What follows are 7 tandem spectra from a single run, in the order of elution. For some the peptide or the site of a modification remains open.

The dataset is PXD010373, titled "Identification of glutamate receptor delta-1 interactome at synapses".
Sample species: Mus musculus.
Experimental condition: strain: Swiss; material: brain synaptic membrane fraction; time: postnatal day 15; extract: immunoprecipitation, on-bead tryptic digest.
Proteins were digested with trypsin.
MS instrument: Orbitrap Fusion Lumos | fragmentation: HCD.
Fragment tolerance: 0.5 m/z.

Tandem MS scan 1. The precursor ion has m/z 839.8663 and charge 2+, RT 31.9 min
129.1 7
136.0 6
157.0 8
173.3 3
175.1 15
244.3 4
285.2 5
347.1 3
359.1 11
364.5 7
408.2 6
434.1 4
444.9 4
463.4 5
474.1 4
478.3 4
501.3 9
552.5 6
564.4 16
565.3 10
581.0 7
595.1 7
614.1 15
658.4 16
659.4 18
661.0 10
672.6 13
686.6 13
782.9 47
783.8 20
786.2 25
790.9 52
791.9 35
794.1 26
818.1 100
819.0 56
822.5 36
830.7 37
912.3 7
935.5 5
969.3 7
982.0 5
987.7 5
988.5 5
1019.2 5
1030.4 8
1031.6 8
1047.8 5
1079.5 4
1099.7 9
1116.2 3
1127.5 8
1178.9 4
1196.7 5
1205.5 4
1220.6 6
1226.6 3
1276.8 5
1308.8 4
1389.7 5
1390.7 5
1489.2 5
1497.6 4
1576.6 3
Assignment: no reliable match
Measured neutral mass: 1677.718 Da

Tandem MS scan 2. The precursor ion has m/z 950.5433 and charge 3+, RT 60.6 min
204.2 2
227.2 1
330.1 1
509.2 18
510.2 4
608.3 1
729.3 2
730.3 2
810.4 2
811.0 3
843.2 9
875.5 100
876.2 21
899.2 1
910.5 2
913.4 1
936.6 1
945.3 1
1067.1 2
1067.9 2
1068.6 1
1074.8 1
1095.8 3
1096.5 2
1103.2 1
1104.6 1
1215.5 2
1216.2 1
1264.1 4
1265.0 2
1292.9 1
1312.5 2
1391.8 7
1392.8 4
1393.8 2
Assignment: LLPPPAAGPPAAPAAVPPAAVPARPTAPASR [90%]
Share of listed intensity explained: 63%; Measured neutral mass: 2848.608 Da
Labelled peaks: 1095.8 -> y24²⁺ | 1215.5 -> y27²⁺ | 1264.1 -> y28²⁺ | 843.2 -> y28³⁺ | 1312.5 -> y29²⁺ | 875.5 -> y29³⁺ | 1292.9 -> b15 | 1391.8 -> b16 | 1392.8 -> b16 iso1

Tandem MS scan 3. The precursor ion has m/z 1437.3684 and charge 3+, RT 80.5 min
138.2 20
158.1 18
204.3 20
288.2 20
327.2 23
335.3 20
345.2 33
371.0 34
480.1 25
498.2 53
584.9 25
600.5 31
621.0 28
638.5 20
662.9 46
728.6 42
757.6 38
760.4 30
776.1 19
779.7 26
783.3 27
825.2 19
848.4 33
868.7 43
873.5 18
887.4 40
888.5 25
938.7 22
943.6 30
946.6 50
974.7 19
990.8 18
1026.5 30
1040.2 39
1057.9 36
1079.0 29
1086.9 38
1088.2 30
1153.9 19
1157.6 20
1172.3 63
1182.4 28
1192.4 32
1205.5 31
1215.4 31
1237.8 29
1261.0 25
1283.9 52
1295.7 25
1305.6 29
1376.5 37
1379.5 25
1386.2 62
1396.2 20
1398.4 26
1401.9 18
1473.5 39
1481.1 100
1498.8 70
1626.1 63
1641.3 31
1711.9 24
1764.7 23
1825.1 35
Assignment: not identified
Measured neutral mass: 4309.083 Da

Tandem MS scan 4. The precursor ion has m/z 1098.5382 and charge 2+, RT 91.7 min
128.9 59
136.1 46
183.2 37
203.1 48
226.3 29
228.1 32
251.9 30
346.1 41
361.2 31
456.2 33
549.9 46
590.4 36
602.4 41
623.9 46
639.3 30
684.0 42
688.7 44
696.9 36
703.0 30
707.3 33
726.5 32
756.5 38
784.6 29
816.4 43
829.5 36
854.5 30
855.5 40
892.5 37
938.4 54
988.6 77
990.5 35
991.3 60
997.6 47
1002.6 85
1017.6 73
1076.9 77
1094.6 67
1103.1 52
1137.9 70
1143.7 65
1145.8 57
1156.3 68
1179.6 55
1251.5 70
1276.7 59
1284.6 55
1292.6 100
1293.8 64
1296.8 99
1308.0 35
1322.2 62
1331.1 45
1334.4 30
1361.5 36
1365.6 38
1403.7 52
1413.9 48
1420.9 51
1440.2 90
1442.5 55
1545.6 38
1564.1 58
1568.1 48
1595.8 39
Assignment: no peptide assigned
Measured neutral mass: 2195.062 Da

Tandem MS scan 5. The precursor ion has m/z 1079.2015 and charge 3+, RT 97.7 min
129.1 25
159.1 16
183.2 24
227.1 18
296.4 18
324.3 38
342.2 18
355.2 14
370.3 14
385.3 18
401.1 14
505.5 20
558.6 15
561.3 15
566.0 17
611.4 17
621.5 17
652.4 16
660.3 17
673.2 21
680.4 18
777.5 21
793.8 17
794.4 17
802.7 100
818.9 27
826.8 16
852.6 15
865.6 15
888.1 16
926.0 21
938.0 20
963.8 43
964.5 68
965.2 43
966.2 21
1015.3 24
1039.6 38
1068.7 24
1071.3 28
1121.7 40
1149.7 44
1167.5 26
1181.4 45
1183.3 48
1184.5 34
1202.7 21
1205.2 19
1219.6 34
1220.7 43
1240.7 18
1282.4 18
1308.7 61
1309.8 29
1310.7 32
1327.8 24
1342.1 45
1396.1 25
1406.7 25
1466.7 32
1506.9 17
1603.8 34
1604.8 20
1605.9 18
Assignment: unknown
Measured neutral mass: 3234.583 Da

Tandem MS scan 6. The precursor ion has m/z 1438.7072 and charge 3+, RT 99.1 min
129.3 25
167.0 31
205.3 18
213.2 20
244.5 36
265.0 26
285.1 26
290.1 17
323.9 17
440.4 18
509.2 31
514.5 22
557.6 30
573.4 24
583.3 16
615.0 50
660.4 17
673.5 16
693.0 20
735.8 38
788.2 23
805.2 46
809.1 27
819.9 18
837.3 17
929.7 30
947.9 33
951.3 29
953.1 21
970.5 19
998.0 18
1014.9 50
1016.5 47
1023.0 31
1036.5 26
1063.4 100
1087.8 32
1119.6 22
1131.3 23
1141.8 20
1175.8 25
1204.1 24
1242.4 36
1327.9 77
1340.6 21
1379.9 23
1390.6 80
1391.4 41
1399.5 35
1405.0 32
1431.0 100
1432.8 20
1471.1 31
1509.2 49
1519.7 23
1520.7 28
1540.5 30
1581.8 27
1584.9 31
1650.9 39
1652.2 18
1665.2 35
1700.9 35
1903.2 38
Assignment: unidentified
Measured neutral mass: 4313.100 Da

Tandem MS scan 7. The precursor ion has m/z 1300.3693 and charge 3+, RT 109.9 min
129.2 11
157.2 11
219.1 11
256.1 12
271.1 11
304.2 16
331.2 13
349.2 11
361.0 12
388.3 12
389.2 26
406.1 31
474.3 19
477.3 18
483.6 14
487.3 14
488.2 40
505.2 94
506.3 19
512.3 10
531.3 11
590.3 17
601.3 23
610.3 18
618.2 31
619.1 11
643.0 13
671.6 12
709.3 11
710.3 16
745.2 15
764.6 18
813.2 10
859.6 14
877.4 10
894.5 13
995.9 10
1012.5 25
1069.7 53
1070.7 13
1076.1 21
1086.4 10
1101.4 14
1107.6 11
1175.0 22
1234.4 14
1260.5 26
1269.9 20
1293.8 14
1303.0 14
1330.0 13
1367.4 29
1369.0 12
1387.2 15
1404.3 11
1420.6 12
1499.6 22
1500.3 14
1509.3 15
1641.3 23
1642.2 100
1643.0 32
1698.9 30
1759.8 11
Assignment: NSFGVIPSTPLAIHTPLMPNQSIDVSLPLNTLGPVMK [90%]
Share of listed intensity explained: 40%; Measured neutral mass: 3898.086 Da
Labelled peaks: 474.3 -> y4 | 531.3 -> y5 | 859.6 -> y8 | 1069.7 -> y10 | 1012.5 -> y19²⁺ | 1641.3 -> y31²⁺ | 349.2 -> b3 | 406.1 -> b4 | 505.2 -> b5 | 618.2 -> b6 | 129.2 -> y1-H2O | 331.2 -> b3-H2O | 389.2 -> b4-NH3 | 488.2 -> b5-NH3 | 601.3 -> b6-NH3 | 477.3 -> a5 | 590.3 -> a6 | 506.3 -> b5 iso1 | 619.1 -> b6 iso1 | 1070.7 -> y10 iso1